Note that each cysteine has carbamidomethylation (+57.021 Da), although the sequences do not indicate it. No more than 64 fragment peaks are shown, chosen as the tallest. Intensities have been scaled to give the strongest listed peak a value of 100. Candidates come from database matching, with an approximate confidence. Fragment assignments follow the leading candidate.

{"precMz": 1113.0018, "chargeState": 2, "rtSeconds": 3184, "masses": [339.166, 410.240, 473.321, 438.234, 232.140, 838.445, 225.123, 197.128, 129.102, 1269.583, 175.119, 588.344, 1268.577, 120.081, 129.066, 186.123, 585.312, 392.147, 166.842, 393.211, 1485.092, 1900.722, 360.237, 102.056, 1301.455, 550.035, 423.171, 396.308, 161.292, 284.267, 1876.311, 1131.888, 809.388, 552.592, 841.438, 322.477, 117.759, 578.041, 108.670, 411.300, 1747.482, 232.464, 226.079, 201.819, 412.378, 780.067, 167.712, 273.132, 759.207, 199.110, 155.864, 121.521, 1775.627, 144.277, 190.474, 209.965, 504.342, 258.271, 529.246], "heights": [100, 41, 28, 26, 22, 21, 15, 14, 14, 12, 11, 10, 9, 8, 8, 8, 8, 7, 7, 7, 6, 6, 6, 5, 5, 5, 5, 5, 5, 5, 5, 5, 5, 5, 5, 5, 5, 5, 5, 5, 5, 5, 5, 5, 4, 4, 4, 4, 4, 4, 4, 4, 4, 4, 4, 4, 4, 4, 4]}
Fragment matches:
m/z 175.119: y1
m/z 232.140: y2
m/z 360.237: y3
m/z 473.321: y4
m/z 588.344: y5
m/z 838.445: y7
m/z 1268.577: y11
m/z 225.123: b2
m/z 339.166: b3
m/z 438.234: b4
m/z 197.128: a2
m/z 410.240: a4
m/z 186.123: internal-KG
m/z 392.147: internal-FDE
m/z 102.056: Imm-E
m/z 120.081: Imm-F
m/z 1269.583: y11 isotope
Peptide matches:
1. [-17.0265]-QLNVFDEQGEEDSYDLKGR (secure)
Mods: cyclisation to pyroglutamate on the N-terminus
Molecular formula: C95H141N25O37
Bond coverage: 10 of 18
Protein match: Protein diaphanous homolog 1 (DIAPH1, O60610)
Residues: 361-379
Organism: Homo sapiens
Observed mass: 2223.989 Da
Residues the ladder does not order: Q1-L2, F5-Q8, G9-D12, S13-Y14

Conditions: Species of origin: Homo sapiens. Experimental condition: clinical group: histologically normal; time: adult; material: B cells; extract: basic reversed-phase peptide fractionation; method: basic reversed-phase fractionation, LTQ Orbitrap Velos; fraction: 20. Acquired with HCD fragmentation.